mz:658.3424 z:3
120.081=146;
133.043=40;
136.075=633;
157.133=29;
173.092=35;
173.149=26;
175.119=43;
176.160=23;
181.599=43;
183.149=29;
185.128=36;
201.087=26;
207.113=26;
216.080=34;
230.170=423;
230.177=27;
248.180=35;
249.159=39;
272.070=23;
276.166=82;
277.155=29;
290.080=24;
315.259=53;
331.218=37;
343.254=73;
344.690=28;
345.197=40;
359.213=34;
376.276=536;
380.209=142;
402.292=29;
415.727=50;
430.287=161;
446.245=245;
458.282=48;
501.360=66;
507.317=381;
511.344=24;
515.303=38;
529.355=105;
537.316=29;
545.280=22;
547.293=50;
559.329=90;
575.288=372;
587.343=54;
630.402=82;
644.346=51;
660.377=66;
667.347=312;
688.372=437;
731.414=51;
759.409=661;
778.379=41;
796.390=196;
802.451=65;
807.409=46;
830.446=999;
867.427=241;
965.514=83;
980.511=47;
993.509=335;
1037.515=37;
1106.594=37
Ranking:
  [TMT6plex]-TDEIAAYLAEC[Carbamidomethyl]MK[TMT6plex] (99%)
Modified residues: a TMT 6/10/11-plex tag on the N-terminus, carbamidomethylation on C11 and a TMT 6/10/11-plex tag on K13
Elemental formula: C80[13C]8H143N17[15N]2O27S2
Precursor mass error: +0.1 ppm
Share of listed intensity explained: 78%
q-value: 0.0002
Source protein: Ectonucleoside triphosphate diphosphohydrolase 1 (Entpd1, P97687)
Neutral mass: 1972.005 Da
Stretches of unproven order: none
Peaks accounted for: 133.04: C(cam) immonium | 136.08: Y immonium | 157.13: int. IA-CO | 173.09: int. AE-CO | 185.13: int. IA | 201.09: int. AE | 230.17: tag ion | 249.16: int. YL-CO | 272.07: int. EC[Carbamidomethyl]-H2O | 277.16: int. YL | 290.08: int. EC[Carbamidomethyl] | 331.22: b1 | 376.28: y1 | 446.25: b2 | 507.32: y2 | 547.29: a3 | 575.29: b3 | 660.38: a4 | 667.35: y3 | 688.37: b4 | 731.41: a5 | 759.41: b5 | 778.38: y4-H2O | 796.39: y4 | 802.45: a6 | 830.45: b6 | 867.43: y5 | 965.51: a7 | 980.51: y6 | 993.51: b7 | 1106.59: b8

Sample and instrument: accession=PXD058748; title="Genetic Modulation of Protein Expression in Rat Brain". Biological source: Rattus norvegicus. Experimental condition: material: whole brain. The proteins had been digested by trypsin. How were the spectra acquired? On Orbitrap Fusion, using HCD.